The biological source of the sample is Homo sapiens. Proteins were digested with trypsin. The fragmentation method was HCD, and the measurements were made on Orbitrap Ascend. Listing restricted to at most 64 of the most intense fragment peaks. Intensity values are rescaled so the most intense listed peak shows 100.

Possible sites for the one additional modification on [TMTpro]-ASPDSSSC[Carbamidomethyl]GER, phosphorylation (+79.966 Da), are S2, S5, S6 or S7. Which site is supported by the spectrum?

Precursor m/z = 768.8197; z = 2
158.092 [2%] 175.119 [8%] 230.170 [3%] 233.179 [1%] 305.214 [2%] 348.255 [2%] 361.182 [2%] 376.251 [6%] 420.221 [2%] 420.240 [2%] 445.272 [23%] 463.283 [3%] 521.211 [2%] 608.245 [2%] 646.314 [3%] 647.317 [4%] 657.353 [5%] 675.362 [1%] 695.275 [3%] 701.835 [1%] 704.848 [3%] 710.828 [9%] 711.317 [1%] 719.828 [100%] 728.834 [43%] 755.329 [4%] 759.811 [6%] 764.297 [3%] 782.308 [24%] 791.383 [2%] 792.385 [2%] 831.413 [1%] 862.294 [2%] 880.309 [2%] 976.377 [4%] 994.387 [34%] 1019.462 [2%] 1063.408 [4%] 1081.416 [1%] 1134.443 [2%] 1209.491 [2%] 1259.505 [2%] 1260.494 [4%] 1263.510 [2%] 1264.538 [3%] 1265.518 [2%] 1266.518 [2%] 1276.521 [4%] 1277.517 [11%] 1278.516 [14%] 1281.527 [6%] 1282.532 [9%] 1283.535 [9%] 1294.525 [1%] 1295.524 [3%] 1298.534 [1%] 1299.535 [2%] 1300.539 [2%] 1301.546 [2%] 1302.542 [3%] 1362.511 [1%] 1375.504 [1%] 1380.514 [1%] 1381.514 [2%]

Looking at b4 at 755.329, y7 at 782.308 and y9 at 994.387, the match is with S2, not with S5. Checked against b4 at 755.329, y7 at 782.308 and y9 at 994.387: S2 fits, no fit for S6. Ion evidence (b4 at 755.329, y7 at 782.308 and y9 at 994.387) fits S2, not S7. S2 is the modified position, so the peptide reads [TMTpro]-AS[Phospho]PDSSSC[Carbamidomethyl]GER.

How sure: 99%
Peak annotations: 175.119: y1; 361.182: y3; 521.211: y4; 608.245: y5; 695.275: y6; 782.308: y7; 994.387: y9; 376.251: b1; 755.329: b4; 1362.511: b10; 158.092: y1-NH3; 764.297: y7-H2O; 880.309: y8-NH3; 976.377: y9-H2O; 1063.408: y10-H3PO4; 445.272: b2-H3PO4; 657.353: b4-H3PO4; 831.413: b6-H3PO4; 1264.538: b10-H3PO4; 348.255: a1; 719.828: parent-H3PO4^2; 759.811: parent-H2O^2; 305.214: cleaved tag